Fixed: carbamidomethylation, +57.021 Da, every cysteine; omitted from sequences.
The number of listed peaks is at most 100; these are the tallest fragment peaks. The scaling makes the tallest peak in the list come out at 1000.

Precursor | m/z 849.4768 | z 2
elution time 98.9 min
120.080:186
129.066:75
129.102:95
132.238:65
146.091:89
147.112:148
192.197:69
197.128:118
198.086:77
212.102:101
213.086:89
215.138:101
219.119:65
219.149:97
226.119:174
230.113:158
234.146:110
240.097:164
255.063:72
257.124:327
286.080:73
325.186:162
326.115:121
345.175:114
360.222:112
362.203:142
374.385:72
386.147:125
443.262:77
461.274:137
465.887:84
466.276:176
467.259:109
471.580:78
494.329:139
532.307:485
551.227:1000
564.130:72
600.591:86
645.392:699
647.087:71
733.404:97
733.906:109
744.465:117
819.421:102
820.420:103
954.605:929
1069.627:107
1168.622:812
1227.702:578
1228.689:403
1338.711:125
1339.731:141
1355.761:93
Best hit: ITQQGTDPLVLAVQSK (high)
Formula: C74H128N20O25 | Monoisotopic mass: 1696.9359 Da | Precursor error: +1.8 ppm | Bond coverage: 12 of 15 | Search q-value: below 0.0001 | Measured neutral mass: 1696.939 Da
Peak assignments: 147.112 y1, 234.146 y2, 362.203 y3, 461.274 y4, 532.307 y5, 645.392 y6, 744.465 y7, 954.605 y9, 1069.627 y10, 1227.702 y12, 1355.761 y13, 215.138 b2, 129.102 y1-18, 345.175 y3-17, 443.262 y4-18, 1338.711 y13-17, 733.404 y14-18^2, 733.906 y14-17^2, 197.128 b2-18, 325.186 b3-18, 212.102 int. TQ-18, 213.086 int. DP, 230.113 int. TQ, 257.124 int. QQ

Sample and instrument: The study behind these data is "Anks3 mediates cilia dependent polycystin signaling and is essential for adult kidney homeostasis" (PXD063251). Taxon: Mus musculus. Proteolysis was carried out with trypsin. The measurements were made on Q Exactive Plus.